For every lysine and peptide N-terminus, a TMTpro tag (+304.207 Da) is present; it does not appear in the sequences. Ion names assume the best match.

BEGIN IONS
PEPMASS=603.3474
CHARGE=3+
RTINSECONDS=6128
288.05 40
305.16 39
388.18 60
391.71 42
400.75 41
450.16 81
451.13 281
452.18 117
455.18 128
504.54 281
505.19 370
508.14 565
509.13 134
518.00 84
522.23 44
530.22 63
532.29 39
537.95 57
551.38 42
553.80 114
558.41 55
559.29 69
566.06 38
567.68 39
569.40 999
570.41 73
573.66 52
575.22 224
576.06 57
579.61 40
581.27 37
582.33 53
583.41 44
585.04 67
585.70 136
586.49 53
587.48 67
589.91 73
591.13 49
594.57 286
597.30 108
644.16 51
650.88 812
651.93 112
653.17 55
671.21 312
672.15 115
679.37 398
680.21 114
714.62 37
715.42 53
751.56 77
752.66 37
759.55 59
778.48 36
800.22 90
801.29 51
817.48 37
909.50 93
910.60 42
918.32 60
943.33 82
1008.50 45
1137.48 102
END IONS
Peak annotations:
451.13 → y1
508.14 → y2
671.21 → y3
800.22 → y4
450.16 → y5++
909.50 → b6
455.18 → b6++
1008.50 → b7
505.19 → b7++
1137.48 → b8
569.40 → b8++
650.88 → b9++
679.37 → b10++
597.30 → precursor-H2O+++
452.18 → y1 iso1
509.13 → y2 iso1
672.15 → y3 iso1
801.29 → y4 iso1
910.60 → b6 iso1
Peptide call: LVFGGMVEYGK
Assignment confidence: 99%
Alternative assignments: -
Mods: only the fixed ones; Calculated mass: 1807.0199 Da; Error: +0.2 ppm; Bonds covered: 5 of 10; Precursor neutral mass: 1807.020 Da; Cleavage: one end was not made by the enzyme; Order taken from the database: L1-M6

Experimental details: Sample species: Homo sapiens. Anti-FLAG M2 immunoprecipitation from THP-1 lysates, on-bead LysC/trypsin digestion, TMTpro 16-plex labelling, high-pH reversed-phase fractionation into superfractions; nanoAcquity UPLC, 50 cm EasySpray column, Orbitrap Fusion Lumos SPS-MS3. Recorded for this sample: strain: THP-1; material: cells, anti-FLAG immunoprecipitate; treatment: anti-FLAG pull-down; mixed bait: parental, FLAG-KANSL2, FLAG-KANSL3, FLAG-KAT8. The protease here was trypsin. Measured on Orbitrap Fusion Lumos (CID). Expect fragment mass errors of up to 0.5 m/z.